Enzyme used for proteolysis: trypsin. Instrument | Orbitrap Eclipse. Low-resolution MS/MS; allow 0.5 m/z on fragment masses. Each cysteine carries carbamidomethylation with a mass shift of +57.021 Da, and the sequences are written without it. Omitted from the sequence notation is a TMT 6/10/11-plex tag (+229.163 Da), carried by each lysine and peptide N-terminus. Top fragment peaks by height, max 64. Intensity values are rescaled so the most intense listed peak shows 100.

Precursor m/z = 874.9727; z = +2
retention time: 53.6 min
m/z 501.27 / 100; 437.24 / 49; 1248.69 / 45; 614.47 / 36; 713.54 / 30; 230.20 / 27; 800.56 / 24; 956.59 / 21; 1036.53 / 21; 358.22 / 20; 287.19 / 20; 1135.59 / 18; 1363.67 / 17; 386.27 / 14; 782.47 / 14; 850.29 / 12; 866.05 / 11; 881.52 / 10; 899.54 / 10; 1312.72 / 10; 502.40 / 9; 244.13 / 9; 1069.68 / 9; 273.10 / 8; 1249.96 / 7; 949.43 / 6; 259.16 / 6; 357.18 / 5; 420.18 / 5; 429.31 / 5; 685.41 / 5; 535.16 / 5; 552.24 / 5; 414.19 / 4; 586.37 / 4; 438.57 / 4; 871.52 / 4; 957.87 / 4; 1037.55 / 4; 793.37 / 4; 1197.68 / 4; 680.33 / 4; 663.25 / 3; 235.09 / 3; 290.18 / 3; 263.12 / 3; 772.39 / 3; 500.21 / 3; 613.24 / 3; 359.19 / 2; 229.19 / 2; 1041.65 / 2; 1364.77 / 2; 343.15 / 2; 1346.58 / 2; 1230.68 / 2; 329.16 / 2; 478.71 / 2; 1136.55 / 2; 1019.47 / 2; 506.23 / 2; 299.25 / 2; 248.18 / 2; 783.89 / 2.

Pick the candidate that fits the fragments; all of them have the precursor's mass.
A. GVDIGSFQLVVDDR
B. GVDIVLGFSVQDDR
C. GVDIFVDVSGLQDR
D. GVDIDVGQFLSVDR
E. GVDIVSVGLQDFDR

E, sequence GVDIVSVGLQDFDR. b and y ions that find a matching peak: 8 for A, 11 for B, 8 for C, 8 for D and 22 for E.

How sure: confident, 99%
Fragment assignments: y2 290.18 | y3 437.24 | y4 552.24 | y5 680.33 | y6 793.37 | y7 850.29 | y8 949.43 | y9 1036.53 | y10 1135.59 | y11 1248.69 | y12 1363.67 | b1 287.19 | b2 386.27 | b3 501.27 | b4 614.47 | b5 713.54 | b6 800.56 | b7 899.54 | b8 956.59 | b9 1069.68 | b10 1197.68 | b11 1312.72 | y2-NH3 273.10 | y3-NH3 420.18 | y4-NH3 535.16 | y5-NH3 663.25 | y9-NH3 1019.47 | y11-H2O 1230.68 | y12-NH3 1346.58 | b6-H2O 782.47 | b7-H2O 881.52 | a1 259.16 | a2 358.22 | a4 586.37 | a5 685.41 | a7 871.52 | a9 1041.65 | p-H2O++ 866.05 | b3 iso1 502.40 | y9 iso1 1037.55 | y10 iso1 1136.55 | y12 iso1 1364.77